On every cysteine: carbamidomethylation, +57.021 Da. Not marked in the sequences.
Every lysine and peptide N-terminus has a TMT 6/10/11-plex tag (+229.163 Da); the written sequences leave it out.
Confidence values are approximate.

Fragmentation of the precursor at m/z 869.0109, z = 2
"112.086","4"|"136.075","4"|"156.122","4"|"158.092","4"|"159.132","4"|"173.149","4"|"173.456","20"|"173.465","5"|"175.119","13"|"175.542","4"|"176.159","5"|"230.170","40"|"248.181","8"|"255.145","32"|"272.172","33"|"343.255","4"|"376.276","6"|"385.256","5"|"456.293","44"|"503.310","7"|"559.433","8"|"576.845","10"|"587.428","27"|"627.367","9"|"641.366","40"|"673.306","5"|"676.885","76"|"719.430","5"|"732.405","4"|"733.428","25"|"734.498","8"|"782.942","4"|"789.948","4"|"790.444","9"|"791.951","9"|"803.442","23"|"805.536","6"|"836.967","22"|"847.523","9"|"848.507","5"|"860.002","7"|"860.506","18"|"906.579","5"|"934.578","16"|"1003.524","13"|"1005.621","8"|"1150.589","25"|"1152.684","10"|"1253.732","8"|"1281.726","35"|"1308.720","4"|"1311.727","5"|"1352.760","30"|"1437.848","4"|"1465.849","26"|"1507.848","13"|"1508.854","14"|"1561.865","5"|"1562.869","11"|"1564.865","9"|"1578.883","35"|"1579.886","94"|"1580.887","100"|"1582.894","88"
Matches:
1) KFAEAFEAIPR - 99%
Theoretical neutral mass: 1736.0027 Da; Intensity explained: 52%; Protein: T-complex protein 1 subunit theta (CCT8, P50990); Protein positions: 440-450; Organism: Homo sapiens; Precursor neutral mass: 1736.007 Da; Order not fixed by the main ion series: none
Fragment ions: imm. R-NH3 at 112.086; y1-NH3 at 158.092; y1 at 175.119; cleaved tag at 230.170; y2-NH3 at 255.145; y2 at 272.172; y3 at 385.256; y4 at 456.293; b5++ at 503.310; a1 at 559.433; b6++ at 576.845; b1 at 587.428; b7++ at 641.366; b8++ at 676.885; y6 at 732.405; b9++ at 733.428; b2 at 734.498; y7 at 803.442; b3 at 805.536; prec-H2O++ at 860.002; a4 at 906.579; b4 at 934.578; y9 at 1003.524; b5 at 1005.621; y10 at 1150.589; b6 at 1152.684; a7 at 1253.732; b7 at 1281.726; b8 at 1352.760; a9 at 1437.848; b9 at 1465.849

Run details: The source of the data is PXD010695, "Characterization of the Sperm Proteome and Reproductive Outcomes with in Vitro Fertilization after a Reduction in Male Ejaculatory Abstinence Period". The sample under study is from Homo sapiens. Experimental condition: material: sperm from semen; clinical group: normal. The peptides result from digestion with trypsin. MS instrument: Orbitrap Fusion | fragmentation: HCD.